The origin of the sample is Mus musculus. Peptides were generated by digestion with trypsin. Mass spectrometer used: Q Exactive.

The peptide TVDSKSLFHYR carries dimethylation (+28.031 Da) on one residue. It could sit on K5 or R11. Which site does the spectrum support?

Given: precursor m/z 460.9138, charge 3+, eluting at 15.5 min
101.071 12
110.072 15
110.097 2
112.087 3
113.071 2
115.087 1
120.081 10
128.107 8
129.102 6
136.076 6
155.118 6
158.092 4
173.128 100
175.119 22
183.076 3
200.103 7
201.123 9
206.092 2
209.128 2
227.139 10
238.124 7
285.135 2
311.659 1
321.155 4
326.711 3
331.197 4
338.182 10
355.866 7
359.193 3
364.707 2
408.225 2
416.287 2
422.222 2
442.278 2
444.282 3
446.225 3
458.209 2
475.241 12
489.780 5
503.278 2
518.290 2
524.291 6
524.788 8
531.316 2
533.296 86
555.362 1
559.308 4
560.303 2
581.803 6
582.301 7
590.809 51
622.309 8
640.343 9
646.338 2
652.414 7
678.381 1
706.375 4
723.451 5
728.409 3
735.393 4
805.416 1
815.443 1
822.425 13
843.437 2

TVDSK[Dimethyl]SLFHYR, with K5 as the site. Looking at y1 at 175.119, y3 at 475.241 and y6 at 822.425, the match is with K5, not with R11.

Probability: 90%
Fragment assignments:
- 175.119: y1
- 338.182: y2
- 475.241: y3
- 238.124: y3^2+
- 622.309: y4
- 311.659: y4^2+
- 735.393: y5
- 822.425: y6
- 489.780: y7^2+
- 533.296: y8^2+
- 355.866: y8^3+
- 590.809: y9^2+
- 640.343: y10^2+
- 201.123: b2
- 559.308: b5
- 646.338: b6
- 158.092: y1-17
- 321.155: y2-17
- 524.291: y8-18^2+
- 524.788: y8-17^2+
- 581.803: y9-18^2+
- 582.301: y9-17^2+
- 173.128: a2
- 531.316: a5
- 285.135: int(FH)
- 331.197: int(SK[Dimethyl]S)
- 359.193: int(DSK[Dimethyl])
- 444.282: int(SK[Dimethyl]SL)
- 446.225: int(DSK[Dimethyl]S)
- 110.072: Imm-H
- 112.087: Imm-R-17
- 120.081: Imm-F
- 136.076: Imm-Y